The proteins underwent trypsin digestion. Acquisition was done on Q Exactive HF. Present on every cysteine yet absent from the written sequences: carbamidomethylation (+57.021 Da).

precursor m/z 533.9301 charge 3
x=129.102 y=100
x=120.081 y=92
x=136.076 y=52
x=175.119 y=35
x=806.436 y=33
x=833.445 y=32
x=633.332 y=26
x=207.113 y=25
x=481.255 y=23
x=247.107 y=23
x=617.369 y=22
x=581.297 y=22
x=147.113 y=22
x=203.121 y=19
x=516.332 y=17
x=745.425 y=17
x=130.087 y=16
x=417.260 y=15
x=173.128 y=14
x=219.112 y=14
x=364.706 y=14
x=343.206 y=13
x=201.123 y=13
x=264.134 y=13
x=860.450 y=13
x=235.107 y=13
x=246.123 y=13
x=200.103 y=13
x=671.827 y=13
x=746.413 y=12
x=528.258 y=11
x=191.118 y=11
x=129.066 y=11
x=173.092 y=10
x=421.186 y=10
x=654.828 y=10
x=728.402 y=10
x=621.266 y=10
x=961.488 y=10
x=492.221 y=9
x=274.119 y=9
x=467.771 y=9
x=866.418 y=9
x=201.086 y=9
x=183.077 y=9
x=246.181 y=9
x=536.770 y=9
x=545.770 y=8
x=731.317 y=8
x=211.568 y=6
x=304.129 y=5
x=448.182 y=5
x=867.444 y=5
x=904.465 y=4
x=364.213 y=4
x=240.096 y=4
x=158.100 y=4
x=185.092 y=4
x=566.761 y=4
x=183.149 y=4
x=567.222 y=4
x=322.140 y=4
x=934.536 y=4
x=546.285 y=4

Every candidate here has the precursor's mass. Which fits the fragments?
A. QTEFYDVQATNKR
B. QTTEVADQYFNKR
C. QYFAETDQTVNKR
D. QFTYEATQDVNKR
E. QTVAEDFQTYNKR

C. In terms of matched b and y ions, the counts are 2 for A, 2 for B, 11 for C, 4 for D and 2 for E.

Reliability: 0.99
Marked peaks:
175.119,y1
417.260,y3
516.332,y4
617.369,y5
745.425,y6
860.450,y7
961.488,y8
481.255,y8^2+
545.770,y9^2+
581.297,y10^2+
654.828,y11^2+
728.402,y6-NH3
364.213,y6-H2O^2+
364.706,y6-NH3^2+
536.770,y9-H2O^2+
274.119,b2-H2O
421.186,b3-H2O
492.221,b4-H2O
621.266,b5-H2O
264.134,a2
528.258,precursor-NH3^3+
173.092,internal AE-CO
173.128,internal TV-CO
183.077,internal AE-H2O
191.118,internal FA-CO
201.086,internal AE
201.123,internal TV
219.112,internal FA
120.081,imm(F)
136.076,imm(Y)